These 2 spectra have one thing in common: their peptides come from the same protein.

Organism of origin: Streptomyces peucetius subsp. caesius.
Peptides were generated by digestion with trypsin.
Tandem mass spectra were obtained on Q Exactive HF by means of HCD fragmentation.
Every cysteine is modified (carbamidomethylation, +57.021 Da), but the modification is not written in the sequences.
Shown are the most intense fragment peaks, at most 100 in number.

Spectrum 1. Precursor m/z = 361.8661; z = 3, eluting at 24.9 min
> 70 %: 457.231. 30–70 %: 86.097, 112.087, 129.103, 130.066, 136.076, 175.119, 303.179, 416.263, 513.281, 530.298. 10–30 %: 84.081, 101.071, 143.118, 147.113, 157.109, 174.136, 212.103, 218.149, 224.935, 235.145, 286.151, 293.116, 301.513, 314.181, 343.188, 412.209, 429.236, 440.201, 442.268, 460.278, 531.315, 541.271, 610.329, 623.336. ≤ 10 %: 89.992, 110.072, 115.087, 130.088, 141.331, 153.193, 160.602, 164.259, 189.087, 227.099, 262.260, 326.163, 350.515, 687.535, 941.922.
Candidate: RWNPNIQR 99%
Labelled peaks: immonium L/I = 86.097, immonium Q = 101.071, immonium R-NH3 = 112.087, y1-H2O = 157.109, y1 = 175.119, int(NP) = 212.103, y2-NH3 = 286.151, y2 = 303.179, y5^2 = 314.181, b2-NH3 = 326.163, b2 = 343.188, y3 = 416.263, a3 = 429.236, b3-NH3 = 440.201, b3 = 457.231, y4-NH3 = 513.281, y4 = 530.298, y5-NH3 = 610.329

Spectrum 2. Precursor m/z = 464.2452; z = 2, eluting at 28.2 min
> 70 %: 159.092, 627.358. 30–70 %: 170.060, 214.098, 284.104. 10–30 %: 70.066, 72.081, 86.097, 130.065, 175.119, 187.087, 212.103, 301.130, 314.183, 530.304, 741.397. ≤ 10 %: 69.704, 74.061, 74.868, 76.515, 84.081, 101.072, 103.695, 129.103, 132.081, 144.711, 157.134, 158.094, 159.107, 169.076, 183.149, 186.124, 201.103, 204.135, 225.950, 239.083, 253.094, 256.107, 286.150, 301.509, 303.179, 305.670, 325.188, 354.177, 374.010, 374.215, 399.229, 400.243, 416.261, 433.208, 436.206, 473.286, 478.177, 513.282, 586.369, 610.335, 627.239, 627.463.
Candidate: WNPNIQR 99%
Labelled peaks: immonium P = 70.066, immonium L/I = 86.097, immonium Q = 101.072, y1-NH3 = 158.094, immonium W = 159.092, y1 = 175.119, int(NP) = 212.103, b2-NH3 = 284.104, y2-NH3 = 286.150, b2 = 301.130, y2 = 303.179, y5-NH3^2 = 305.670, y5^2 = 314.183, int(PNI) = 325.188, y3 = 416.261, y4-NH3 = 513.282, y4 = 530.304, y5-NH3 = 610.335, y5 = 627.358, y6 = 741.397

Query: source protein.
Large ribosomal subunit protein bL28 (rpmB, A0ABY6ICA8).

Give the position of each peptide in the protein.
RWNPNIQR (28-35), WNPNIQR (29-35).

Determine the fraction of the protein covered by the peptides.
Residue count: 8 covered of 61 total (13%).